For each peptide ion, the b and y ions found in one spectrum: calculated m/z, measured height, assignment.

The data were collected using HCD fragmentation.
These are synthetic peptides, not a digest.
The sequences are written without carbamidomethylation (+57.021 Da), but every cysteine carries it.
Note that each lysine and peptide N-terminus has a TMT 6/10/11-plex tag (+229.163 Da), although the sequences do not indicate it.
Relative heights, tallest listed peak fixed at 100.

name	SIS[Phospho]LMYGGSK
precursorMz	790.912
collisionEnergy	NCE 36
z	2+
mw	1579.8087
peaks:
* 317.202 (100) "b1"
* 376.276 (45) "y1"
* 430.286 (31) "b2"
* 463.308 (20) "y2"
* 520.329 (23) "y3"
* 577.351 (61) "y4"
* 740.414 (47) "y5"
* 871.455 (23) "y6"
* 984.539 (9) "y7"

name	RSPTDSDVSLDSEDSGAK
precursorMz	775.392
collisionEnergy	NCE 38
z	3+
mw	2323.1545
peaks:
* 376.276 (25) "y1"
* 386.271 (3) "b1"
* 393.719 (59) "b5++"
* 437.235 (3) "b6++"
* 447.313 (11) "y2"
* 473.303 (2) "b2"
* 494.749 (100) "b7++"
* 504.334 (27) "y3"
* 544.283 (15) "b8++"
* 587.799 (30) "b9++"
* 591.366 (41) "y4"
* 644.341 (5) "b10++"
* 701.854 (55) "b11++"
* 706.393 (28) "y5"
* 745.370 (8) "b12++"
* 786.431 (11) "b5"
* 809.892 (7) "b13++"
* 835.436 (11) "y6"
* 867.405 (14) "b14++"
* 910.921 (2) "b15++"
* 922.468 (22) "y7"
* 939.432 (1) "b16++"
* 988.490 (15) "b7"
* 1037.495 (15) "y8"
* 1087.558 (3) "b8"
* 1150.579 (4) "y9"
* 1174.590 (4) "b9"
* 1237.611 (4) "y10"
* 1287.674 (2) "b10"
* 1336.679 (1) "y11"
* 1402.701 (2) "b11"
* 1538.738 (1) "y13"

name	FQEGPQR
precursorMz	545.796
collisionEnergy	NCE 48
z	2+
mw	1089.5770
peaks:
* 175.119 (99) "y1"
* 303.178 (4) "y2"
* 377.239 (70) "b1"
* 400.230 (15) "y3"
* 457.252 (100) "y4"
* 505.297 (82) "b2"
* 586.294 (11) "y5"
* 634.340 (47) "b3"
* 691.361 (68) "b4"
* 714.353 (10) "y6"
* 788.414 (1) "b5"

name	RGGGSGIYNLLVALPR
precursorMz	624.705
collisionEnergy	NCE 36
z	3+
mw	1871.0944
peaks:
* 175.119 (6) "y1"
* 272.172 (11) "y2"
* 322.688 (1) "b5++"
* 351.198 (12) "b6++"
* 385.256 (7) "y3"
* 386.271 (2) "b1"
* 407.740 (21) "b7++"
* 456.293 (37) "y4"
* 489.272 (29) "b8++"
* 546.293 (100) "b9++"
* 555.361 (62) "y5"
* 602.835 (40) "b10++"
* 659.377 (21) "b11++"
* 668.445 (52) "y6"
* 701.389 (12) "b6"
* 708.912 (7) "b12++"
* 744.430 (5) "b13++"
* 781.529 (18) "y7"
* 814.473 (20) "b7"
* 895.572 (21) "y8"
* 977.537 (8) "b8"
* 1058.636 (11) "y9"
* 1091.579 (18) "b9"
* 1204.664 (4) "b10"
* 1317.748 (1) "b11"

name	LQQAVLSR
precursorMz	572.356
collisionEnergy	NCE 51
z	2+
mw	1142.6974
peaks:
* 175.119 (95) "y1"
* 262.151 (15) "y2"
* 343.254 (70) "b1"
* 375.235 (11) "y3"
* 471.313 (80) "b2"
* 474.303 (7) "y4"
* 545.341 (7) "y5"
* 599.371 (100) "b3"
* 670.409 (48) "b4"
* 673.399 (5) "y6"
* 769.477 (8) "b5"
* 801.458 (6) "y7"

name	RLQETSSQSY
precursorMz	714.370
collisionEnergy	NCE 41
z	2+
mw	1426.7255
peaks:
* 182.081 (100) "y1"
* 269.113 (45) "y2"
* 386.271 (28) "b1"
* 429.256 (21) "b5++"
* 472.772 (37) "b6++"
* 499.355 (21) "b2"
* 516.288 (41) "b7++"
* 580.317 (51) "b8++"
* 627.414 (21) "b3"
* 756.457 (33) "b4"
* 857.504 (14) "b5"
* 944.536 (23) "b6"
* 1031.568 (47) "b7"
* 1159.627 (18) "b8"

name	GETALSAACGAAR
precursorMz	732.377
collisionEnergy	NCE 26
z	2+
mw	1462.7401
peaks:
* 175.119 (100) "y1"
* 246.156 (9) "y2"
* 287.192 (25) "b1"
* 374.215 (16) "y4"
* 416.234 (94) "b2"
* 517.282 (29) "b3"
* 534.245 (10) "y5"
* 588.319 (39) "b4"
* 605.282 (14) "y6"
* 701.403 (68) "b5"
* 763.352 (36) "y8"
* 788.435 (21) "b6"
* 859.472 (17) "b7"
* 876.436 (15) "y9"
* 930.509 (23) "b8"
* 947.473 (14) "y10"
* 1218.599 (9) "b11"
* 1289.636 (11) "b12"

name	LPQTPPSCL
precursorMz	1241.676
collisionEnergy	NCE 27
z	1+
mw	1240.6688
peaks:
* 343.254 (26) "b1"
* 440.307 (2) "b2"
* 476.217 (3) "y4"
* 568.366 (22) "b3"
* 573.270 (100) "y5"
* 669.413 (88) "b4"
* 674.318 (18) "y6"
* 766.466 (1) "b5"
* 899.429 (95) "y8"
* 950.551 (4) "b7"
* 1110.582 (6) "b8"